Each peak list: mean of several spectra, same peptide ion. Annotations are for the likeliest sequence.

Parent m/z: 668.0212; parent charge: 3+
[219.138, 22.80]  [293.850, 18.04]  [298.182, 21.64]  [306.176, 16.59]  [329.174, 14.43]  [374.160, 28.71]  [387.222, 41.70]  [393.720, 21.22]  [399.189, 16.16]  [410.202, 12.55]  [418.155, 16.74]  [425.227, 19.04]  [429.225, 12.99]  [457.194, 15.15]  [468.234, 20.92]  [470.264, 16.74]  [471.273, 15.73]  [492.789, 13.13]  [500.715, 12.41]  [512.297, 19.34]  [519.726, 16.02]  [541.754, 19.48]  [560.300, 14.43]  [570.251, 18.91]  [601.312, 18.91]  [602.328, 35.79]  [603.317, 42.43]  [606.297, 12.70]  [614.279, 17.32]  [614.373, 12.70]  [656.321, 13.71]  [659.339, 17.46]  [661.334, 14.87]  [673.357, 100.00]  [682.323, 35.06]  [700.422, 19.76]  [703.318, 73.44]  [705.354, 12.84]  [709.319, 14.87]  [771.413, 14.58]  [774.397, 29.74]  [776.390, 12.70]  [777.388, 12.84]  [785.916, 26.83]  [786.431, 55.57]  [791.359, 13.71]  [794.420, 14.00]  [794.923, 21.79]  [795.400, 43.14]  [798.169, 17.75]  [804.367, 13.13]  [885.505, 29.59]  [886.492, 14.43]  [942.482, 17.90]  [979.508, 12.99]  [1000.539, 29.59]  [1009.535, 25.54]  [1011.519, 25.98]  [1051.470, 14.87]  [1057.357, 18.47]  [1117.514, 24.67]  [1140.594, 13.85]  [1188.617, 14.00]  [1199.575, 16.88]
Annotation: 602.328 = y5+, 673.357 = y6+, 786.431 = y7+, 393.720 = y7++, 885.505 = y8+, 1000.539 = y9+, 794.420 = y14++, 601.312 = y16+++, 659.339 = b6+, 1117.514 = b10+, 470.264 = y4-H2O+, 471.273 = y4-NH3+, 656.321 = y6-NH3+, 785.916 = y14-NH3++, 429.225 = int(TLDV), 703.318 = int(PFETLD), 794.923 = y14++ M+1
ID: SLDVPFETLDVLANEALR
Confidence: 90%
Elemental formula: C89H144N22O30 | Calculated monoisotopic mass: 2001.0419 Da | Intensity explained: 37% | Cleavages seen: 8 of 17 | Order not shown by the fragments: S1-L2, D3-V4, P5-F6, E7-L9, N14-R18

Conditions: The sample under study is from Zea mays. Fragment ions were generated by CID.